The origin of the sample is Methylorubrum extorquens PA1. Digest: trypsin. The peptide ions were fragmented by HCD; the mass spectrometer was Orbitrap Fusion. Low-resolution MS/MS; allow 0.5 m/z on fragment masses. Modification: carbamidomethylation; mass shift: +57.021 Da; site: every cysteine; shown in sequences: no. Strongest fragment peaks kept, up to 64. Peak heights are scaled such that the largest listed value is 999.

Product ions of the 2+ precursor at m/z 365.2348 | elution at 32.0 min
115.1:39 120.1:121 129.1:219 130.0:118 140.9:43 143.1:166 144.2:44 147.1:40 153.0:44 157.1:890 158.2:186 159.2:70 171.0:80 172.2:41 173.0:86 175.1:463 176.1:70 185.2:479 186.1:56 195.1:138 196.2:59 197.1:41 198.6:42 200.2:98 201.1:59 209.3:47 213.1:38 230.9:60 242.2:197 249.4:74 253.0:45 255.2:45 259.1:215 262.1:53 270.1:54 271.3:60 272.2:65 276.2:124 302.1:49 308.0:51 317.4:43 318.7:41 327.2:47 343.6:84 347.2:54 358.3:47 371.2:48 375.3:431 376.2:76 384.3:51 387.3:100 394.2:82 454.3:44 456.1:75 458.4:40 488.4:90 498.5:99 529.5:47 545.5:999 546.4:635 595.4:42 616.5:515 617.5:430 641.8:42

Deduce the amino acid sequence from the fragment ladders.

The precursor m/z of 365.2348 at charge 2+ translates to a neutral mass of 728.455 Da.

Reading from the C-terminal end, the y series starts at water plus a proton (19.018):
y1 175.1: +156.1 = R
y2 276.2: +101.1 = T
y3 375.3: +99.1 = V
y4 488.4: +113.1 = L/I
y5 545.5: +57.1 = G
y6 616.5: +71.0 = A
Between the last y ion and the whole peptide (MH+): 113.0 = L/I

b ladder, starting at 1.007 for a proton, read from the N-terminus:
b2 185.2: +184.2 = possibly A + L/I, or P + S (order not shown)
b3 242.2: +57.0 = G

Spectrum assigned to LAGLVTR (calc. 728.454 Da). Telling L from I takes more than these masses.

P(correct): 99%
Fragment annotation: y1 at 175.1 | y2 at 276.2 | y3 at 375.3 | y4 at 488.4 | y5 at 545.5 | y6 at 616.5 | b2 at 185.2 | b3 at 242.2 | y2-NH3 at 259.1 | y3-NH3 at 358.3 | a2 or y1-H2O at 157.1 | y3 iso1 at 376.2